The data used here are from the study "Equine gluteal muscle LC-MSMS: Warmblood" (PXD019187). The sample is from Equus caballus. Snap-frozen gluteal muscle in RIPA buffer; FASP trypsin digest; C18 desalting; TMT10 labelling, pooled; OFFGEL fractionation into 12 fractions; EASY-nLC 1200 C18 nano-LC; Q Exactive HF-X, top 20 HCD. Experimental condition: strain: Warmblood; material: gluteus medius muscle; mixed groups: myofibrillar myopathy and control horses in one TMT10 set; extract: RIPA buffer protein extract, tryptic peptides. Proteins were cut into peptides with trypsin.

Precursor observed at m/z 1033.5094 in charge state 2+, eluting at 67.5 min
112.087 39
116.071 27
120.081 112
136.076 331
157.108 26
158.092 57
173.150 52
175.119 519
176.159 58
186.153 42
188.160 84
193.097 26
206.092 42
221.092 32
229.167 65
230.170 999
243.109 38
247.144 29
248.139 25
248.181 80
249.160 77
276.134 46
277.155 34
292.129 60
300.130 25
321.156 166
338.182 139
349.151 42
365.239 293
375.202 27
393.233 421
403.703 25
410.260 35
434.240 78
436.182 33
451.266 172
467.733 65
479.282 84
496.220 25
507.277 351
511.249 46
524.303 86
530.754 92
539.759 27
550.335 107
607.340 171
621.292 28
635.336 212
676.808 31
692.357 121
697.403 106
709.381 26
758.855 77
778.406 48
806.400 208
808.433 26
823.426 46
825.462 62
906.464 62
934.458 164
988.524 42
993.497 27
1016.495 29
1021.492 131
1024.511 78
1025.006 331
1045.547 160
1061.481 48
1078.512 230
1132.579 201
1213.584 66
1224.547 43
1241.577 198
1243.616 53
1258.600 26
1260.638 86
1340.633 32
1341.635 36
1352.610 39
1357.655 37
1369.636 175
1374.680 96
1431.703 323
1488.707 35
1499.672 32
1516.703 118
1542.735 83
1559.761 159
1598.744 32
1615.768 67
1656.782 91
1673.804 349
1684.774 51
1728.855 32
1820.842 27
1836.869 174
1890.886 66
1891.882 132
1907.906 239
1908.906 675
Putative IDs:
#1 (tmt)-YNQGNQSGYQFVLYR | confident, 99%
Modified residues: a TMT 6/10/11-plex tag on the N-terminus
Calculated monoisotopic mass: 2065.0220 Da
Share of listed intensity explained: 78%
Cleavages seen: 14 of 14
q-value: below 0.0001
Source protein: Thiol proteinase inhibitor (KNG1, A0A5F5PUE2)
Location: 43-57
Species: Equus caballus
Observed mass: 2065.004 Da
Ion assignments: 230.17 whole tag; 175.12 y1; 393.23 b1; 507.28 b2; 1673.80 y14; 136.08 Y immonium; 1025.01 precursor-NH3(2+); 1431.70 y12; 365.24 a1; 1078.51 b8; 635.34 b3; 806.40 b5; 1132.58 y9; 1241.58 b9; 1369.64 b10; 451.27 y3; 607.34 a3; 321.16 y2-NH3; 934.46 b6; 1045.55 y8; 1559.76 y13; 338.18 y2; 1021.49 b7; 692.36 b4; 1516.70 b11; 120.08 F immonium; 550.34 y4; 697.40 y5; 1374.68 y11; 1656.78 y14-NH3; 1260.64 y10; 479.28 a2; 1542.74 y13-NH3; 1024.51 precursor-H2O(2+); 434.24 y3-NH3; 249.16 LY-CO internal; 1615.77 b12; 1213.58 a9; 906.46 a6; 825.46 y6; 292.13 YQ internal; 158.09 y1-NH3; 1243.62 y10-NH3; 1061.48 b8-NH3; 778.41 a5; 276.13 QF internal; 1224.55 b9-NH3; 988.52 y7; 349.15 GYQ internal; 112.09 R-NH3 immonium; 1352.61 b10-NH3; 243.11 NQ internal; 1357.66 y11-NH3; 1341.64 a10; 1488.71 a11; 277.16 LY internal; 436.18 QSGY internal; 1728.86 b13; 221.09 GY internal; 1598.74 b12-NH3; 1499.67 b11-NH3; 247.14 FV internal; 993.50 a7; 375.20 QFV internal; 193.10 GY-CO internal; 157.11 y1-H2O; 808.43 y6-NH3; 248.14 QF-CO internal; 300.13 NQG internal; 496.22 GYQF internal